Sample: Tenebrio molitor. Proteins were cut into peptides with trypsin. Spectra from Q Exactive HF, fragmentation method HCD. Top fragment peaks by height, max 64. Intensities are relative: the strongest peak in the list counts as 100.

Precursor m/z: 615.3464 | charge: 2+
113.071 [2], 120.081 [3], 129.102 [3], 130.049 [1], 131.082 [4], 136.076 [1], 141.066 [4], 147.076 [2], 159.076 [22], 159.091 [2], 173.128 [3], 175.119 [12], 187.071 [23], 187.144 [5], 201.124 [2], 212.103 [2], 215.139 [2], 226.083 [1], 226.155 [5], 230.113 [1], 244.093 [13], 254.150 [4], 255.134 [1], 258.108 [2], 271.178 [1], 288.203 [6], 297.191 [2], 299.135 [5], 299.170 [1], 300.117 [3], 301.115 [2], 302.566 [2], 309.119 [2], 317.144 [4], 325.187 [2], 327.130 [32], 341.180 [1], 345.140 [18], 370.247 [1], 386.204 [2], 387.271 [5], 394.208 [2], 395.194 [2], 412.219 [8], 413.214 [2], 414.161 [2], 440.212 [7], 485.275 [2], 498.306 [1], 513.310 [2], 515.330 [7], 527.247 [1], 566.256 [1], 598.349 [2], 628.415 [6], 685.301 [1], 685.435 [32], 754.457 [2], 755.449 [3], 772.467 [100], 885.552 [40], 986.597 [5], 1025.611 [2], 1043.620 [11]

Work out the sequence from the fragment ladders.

Precursor m/z 615.3464, charge 2+, neutral mass 1228.678 Da.

Start at 19.018 (water plus a proton) and follow the y series from the C-terminus:
y1 175.119: +156.101 = R
y2 288.203: +113.084 = L/I
y3 387.271: +99.068 = V
y4 515.330: +128.059 = Q
y5 628.415: +113.085 = L/I
y6 685.435: +57.020 = G
y7 772.467: +87.032 = S
y8 885.552: +113.085 = L/I
y9 986.597: +101.045 = T
y10 1043.620: +57.023 = G
Remaining mass between the last y ion and MH+: 186.07 = tentatively W, or A + D, or E + G, order unknown

Starting from a proton (1.007), the b series reads from the N-terminus:
b? 187.071: +186.064 = tentatively W, or A + D, or E + G, order unknown
b? 244.093: +57.022 = G
b? 345.140: +101.047 = T

These singly charged ions give only part of the sequence: (186.064 Da)GTLSGLQVLR. Read L as L or I.

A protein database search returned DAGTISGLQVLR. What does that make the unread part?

Gap 186.064 -> DA (186.064)
Whole peptide: calculated 1228.678 Da, measured 1228.678.

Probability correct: 0.99
Fragment annotation: 175.119 (y1); 288.203 (y2); 387.271 (y3); 515.330 (y4); 628.415 (y5); 685.435 (y6); 772.467 (y7); 885.552 (y8); 986.597 (y9); 1043.620 (y10); 187.071 (b2); 244.093 (b3); 345.140 (b4); 271.178 (y2-NH3); 370.247 (y3-NH3); 498.306 (y4-NH3); 754.457 (y7-H2O); 1025.611 (y10-H2O); 513.310 (y10-H2O 2+); 226.083 (b3-H2O); 327.130 (b4-H2O); 440.212 (b5-H2O); 527.247 (b6-H2O); 159.076 (a2); 317.144 (a4); 173.128 (int(IS-CO)); 187.144 (int(TI-CO)); 201.124 (int(IS)); 212.103 (int(AGT-H2O)); 215.139 (int(TI)); 230.113 (int(AGT)); 299.170 (int(GLQ)); 386.204 (int(SGLQ))